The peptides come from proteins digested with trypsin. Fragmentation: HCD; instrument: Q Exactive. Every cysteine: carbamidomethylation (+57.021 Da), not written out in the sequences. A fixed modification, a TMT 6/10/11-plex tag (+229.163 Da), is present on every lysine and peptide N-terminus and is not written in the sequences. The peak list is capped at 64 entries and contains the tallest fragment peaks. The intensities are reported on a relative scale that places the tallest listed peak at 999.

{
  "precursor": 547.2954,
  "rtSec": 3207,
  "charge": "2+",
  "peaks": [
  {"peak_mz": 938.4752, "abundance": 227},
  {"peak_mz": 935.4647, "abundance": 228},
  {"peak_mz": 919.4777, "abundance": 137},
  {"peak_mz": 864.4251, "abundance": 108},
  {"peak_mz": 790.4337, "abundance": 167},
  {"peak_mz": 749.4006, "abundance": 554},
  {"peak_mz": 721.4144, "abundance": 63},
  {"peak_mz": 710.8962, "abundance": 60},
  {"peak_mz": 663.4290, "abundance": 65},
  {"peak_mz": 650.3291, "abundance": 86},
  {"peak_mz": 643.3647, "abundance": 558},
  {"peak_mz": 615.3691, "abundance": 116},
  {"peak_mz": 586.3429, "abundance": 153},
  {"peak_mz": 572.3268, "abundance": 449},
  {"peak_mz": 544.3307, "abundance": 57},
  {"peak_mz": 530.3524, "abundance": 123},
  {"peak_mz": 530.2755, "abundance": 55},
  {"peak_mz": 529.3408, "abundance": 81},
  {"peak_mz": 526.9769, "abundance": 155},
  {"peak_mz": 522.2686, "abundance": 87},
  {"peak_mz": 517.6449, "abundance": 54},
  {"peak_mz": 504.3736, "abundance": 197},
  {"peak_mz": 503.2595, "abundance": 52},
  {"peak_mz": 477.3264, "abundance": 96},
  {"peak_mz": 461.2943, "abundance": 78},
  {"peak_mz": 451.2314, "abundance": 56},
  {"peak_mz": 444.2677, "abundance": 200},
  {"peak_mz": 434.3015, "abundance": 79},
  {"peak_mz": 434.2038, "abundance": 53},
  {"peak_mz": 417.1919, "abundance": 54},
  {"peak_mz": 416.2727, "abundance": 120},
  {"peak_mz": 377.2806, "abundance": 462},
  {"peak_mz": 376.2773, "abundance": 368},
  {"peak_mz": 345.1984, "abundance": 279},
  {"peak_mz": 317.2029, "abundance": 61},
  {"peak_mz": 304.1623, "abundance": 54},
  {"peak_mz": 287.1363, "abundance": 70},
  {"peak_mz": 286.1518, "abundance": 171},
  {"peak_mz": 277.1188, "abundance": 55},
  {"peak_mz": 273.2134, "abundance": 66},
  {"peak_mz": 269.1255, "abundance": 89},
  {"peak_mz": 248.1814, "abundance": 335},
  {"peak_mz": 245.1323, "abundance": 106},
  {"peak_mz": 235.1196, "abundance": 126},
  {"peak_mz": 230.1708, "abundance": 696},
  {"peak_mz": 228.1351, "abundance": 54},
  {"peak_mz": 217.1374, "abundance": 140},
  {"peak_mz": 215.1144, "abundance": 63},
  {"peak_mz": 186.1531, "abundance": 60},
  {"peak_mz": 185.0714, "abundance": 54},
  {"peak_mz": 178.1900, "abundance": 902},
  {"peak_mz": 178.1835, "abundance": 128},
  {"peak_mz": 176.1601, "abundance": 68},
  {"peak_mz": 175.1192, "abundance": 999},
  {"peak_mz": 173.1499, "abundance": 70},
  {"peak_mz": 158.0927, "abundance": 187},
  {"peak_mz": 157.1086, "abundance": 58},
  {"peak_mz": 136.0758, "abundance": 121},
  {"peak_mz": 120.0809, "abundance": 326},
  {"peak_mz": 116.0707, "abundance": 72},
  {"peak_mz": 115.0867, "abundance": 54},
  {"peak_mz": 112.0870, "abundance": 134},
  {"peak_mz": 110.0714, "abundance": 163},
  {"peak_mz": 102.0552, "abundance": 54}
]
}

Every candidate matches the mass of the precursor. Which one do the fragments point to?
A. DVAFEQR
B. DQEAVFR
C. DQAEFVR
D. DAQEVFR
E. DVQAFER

Best fit: E

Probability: 0.99
What each peak is:
- 102.0552: imm(E)
- 112.0870: imm(R-NH3)
- 120.0809: imm(F)
- 157.1086: y(1)-H2O+
- 158.0927: y(1)-NH3+
- 175.1192: y(1)+
- 228.1351: int VQ
- 230.1708: tag ion
- 277.1188: int FE
- 286.1518: y(2)-H2O+
- 287.1363: y(2)-NH3+
- 304.1623: y(2)+
- 317.2029: a(1)+
- 345.1984: b(1)+
- 416.2727: a(2)+
- 434.2038: y(3)-NH3+
- 444.2677: b(2)+
- 451.2314: y(3)+
- 522.2686: y(4)+
- 544.3307: a(3)+
- 572.3268: b(3)+
- 615.3691: a(4)+
- 643.3647: b(4)+
- 650.3291: y(5)+
- 749.4006: y(6)+
- 790.4337: b(5)+
- 919.4777: b(6)+